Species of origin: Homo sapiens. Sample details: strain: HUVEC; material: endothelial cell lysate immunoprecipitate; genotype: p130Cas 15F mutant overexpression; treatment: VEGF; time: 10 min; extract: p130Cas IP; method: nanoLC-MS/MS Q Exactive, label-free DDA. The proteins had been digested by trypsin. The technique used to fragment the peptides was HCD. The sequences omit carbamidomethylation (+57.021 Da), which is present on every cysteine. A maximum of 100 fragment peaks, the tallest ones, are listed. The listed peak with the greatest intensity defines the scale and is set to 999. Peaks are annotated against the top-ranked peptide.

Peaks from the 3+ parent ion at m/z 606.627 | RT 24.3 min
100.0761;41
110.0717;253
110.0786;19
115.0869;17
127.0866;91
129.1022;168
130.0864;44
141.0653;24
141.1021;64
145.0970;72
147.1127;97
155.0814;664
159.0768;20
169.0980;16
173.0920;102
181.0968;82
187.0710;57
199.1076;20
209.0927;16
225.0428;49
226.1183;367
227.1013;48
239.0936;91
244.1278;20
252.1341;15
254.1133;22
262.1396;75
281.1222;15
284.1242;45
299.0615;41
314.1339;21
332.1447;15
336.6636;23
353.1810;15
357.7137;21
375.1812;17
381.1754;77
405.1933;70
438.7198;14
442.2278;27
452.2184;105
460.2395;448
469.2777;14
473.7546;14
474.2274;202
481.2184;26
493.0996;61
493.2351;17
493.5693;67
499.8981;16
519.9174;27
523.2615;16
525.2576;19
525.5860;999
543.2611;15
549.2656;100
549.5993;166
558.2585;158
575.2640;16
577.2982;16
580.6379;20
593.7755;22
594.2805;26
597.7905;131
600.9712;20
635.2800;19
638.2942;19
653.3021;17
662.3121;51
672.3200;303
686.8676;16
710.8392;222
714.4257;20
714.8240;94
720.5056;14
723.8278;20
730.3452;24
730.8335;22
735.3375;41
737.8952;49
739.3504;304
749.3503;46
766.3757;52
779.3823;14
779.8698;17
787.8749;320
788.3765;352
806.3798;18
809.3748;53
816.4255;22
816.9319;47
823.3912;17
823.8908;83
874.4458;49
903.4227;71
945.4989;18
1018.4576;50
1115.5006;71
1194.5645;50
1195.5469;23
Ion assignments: 147.11: y1 +K | 262.14: y2 +D | 460.24: y4 +PT | 575.26: y5 +N[+0.9840] | 672.32: y6 +P | 336.66: y6²⁺ | 809.37: y7 +H | 405.19: y7²⁺ | 1194.56: y12 | 597.79: y12²⁺ | 662.31: y13²⁺ +E | 710.84: y14²⁺ +P | 739.35: y15²⁺ +G | 787.87: y16²⁺ +P | 525.59: y16³⁺ | 823.39: y17²⁺ +A | 549.27: y17³⁺ | 173.09: b2 +AT | 244.13: b3 +A | 129.10: y1-H2O | 130.09: y1-NH3 | 442.23: y4-H2O | 653.30: y13-H2O²⁺ | 730.35: y15-H2O²⁺ | 730.83: y15-NH3²⁺ | 155.08: b2-H2O | 226.12: b3-H2O | 145.10: a2 | 141.07: int. GT-H2O | 141.10: int. AP-CO | 159.08: int. GT | 169.10: int. AP | 181.10: int. PT-H2O | 187.07: int. EG | 199.11: int. PT | 209.09: int. PE-H2O | 227.10: int. PE | 252.13: int. PGP | 284.12: int. GPE | 314.13: int. N[+0.9840]PT | 381.18: int. PGPE | 110.07: immonium H | 549.60: y17³⁺ 13C | 788.38: y16²⁺ 13C
Possible peptides:
1. ATAPGPEGGGTLHPN[+0.9840]PTDK | 99%
Calculated mass: 1816.8592 Da; Bond coverage: 12 of 18; Species: Homo sapiens; Neutral mass: 1816.859 Da